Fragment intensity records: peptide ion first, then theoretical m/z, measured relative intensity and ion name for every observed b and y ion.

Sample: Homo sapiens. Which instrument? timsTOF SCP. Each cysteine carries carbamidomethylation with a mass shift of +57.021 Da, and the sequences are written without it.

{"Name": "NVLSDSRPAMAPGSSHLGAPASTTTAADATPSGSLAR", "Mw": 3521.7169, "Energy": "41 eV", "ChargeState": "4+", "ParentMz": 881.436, "peaks": [[327.203, 31, "b3"], [344.193, 42, "y7++"], [359.240, 18, "y3"], [394.717, 30, "y8++"], [414.235, 22, "b4"], [430.235, 15, "y9++"], [503.294, 28, "y5"], [523.267, 20, "y11++"], [529.262, 23, "b5"], [536.266, 35, "b10++"], [558.786, 33, "y12++"], [571.785, 25, "b11++"], [590.326, 18, "y6"], [609.310, 18, "y13++"], [616.294, 25, "b6"], [687.378, 100, "y7"], [735.854, 20, "b15++"], [772.395, 20, "b7"], [788.426, 46, "y8"], [804.383, 20, "b16++"], [837.918, 26, "y18++"], [859.463, 40, "y9"], [860.925, 29, "b17++"], [869.448, 16, "b8"], [873.437, 18, "y19++"], [889.436, 20, "b18++"], [924.955, 36, "b19++"], [940.485, 22, "b9"], [958.490, 17, "y21++"], [973.481, 19, "b20++"], [974.490, 18, "y10"], [1009.000, 20, "b21++"], [1045.527, 25, "y11"], [1052.516, 21, "b22++"], [1103.039, 12, "b23++"], [1116.564, 20, "y12"], [1142.562, 6, "y25++"], [1142.562, 5, "b11"], [1153.563, 23, "b24++"], [1204.087, 22, "b25++"], [1217.612, 17, "y13"], [1239.606, 18, "b26++"], [1368.156, 21, "b29++"]]}

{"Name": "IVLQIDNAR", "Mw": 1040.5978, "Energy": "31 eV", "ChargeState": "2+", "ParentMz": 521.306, "peaks": [[326.244, 12, "b3"], [360.199, 39, "y3"], [454.302, 6, "b4"], [475.226, 29, "y4"], [588.310, 100, "y5"], [716.369, 68, "y6"], [829.453, 66, "y7"], [928.521, 32, "y8"]]}

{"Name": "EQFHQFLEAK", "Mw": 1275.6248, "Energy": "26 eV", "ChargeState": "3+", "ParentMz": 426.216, "peaks": [[258.108, 74, "b2"], [347.193, 53, "y3"], [436.735, 100, "y7++"], [607.345, 73, "y5"], [735.404, 41, "y6"]]}

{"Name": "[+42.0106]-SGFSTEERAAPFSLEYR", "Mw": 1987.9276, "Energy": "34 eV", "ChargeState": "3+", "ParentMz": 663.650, "peaks": [[334.140, 45, "b3"], [338.182, 34, "y2"], [407.708, 25, "y6++"], [421.172, 43, "b4"], [456.235, 33, "y7++"], [467.225, 25, "y3"], [468.707, 56, "b8++"], [504.225, 24, "b9++"], [522.219, 39, "b5"], [580.309, 20, "y4"], [588.270, 13, "b11++"], [605.322, 43, "y10++"], [651.262, 25, "b6"], [667.341, 27, "y5"], [669.844, 27, "y11++"], [734.365, 72, "y12++"], [780.305, 28, "b7"], [784.889, 64, "y13++"], [814.409, 21, "y6"], [828.405, 100, "y14++"], [901.939, 33, "y15++"], [911.462, 76, "y7"], [930.450, 31, "y16++"], [936.406, 26, "b8"], [982.499, 22, "y8"], [1007.443, 26, "b9"], [1053.536, 36, "y9"], [1078.480, 29, "b10"]]}

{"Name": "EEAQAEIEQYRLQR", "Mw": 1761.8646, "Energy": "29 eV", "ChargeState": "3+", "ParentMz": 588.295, "peaks": [[259.092, 26, "b2"], [416.262, 25, "y3"], [432.246, 37, "y6++"], [496.767, 43, "y7++"], [529.225, 27, "b5"], [553.309, 52, "y8++"], [617.831, 48, "y9++"], [653.349, 100, "y10++"], [717.378, 40, "y11++"], [752.897, 43, "y12++"], [771.352, 39, "b7"], [794.884, 35, "b13++"], [817.418, 42, "y13++"]]}

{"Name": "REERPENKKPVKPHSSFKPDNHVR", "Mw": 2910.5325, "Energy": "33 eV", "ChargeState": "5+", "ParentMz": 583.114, "peaks": [[274.187, 31, "y2"], [369.188, 59, "y6++"], [411.246, 26, "y3"], [415.194, 4, "b3"], [525.289, 27, "y4"], [593.802, 100, "y10++"], [640.316, 53, "y5"], [662.331, 50, "y11++"], [682.376, 50, "b11++"], [710.858, 41, "y12++"], [737.369, 45, "y6"], [746.423, 47, "b12++"], [865.464, 33, "y7"], [872.966, 51, "y15++"]]}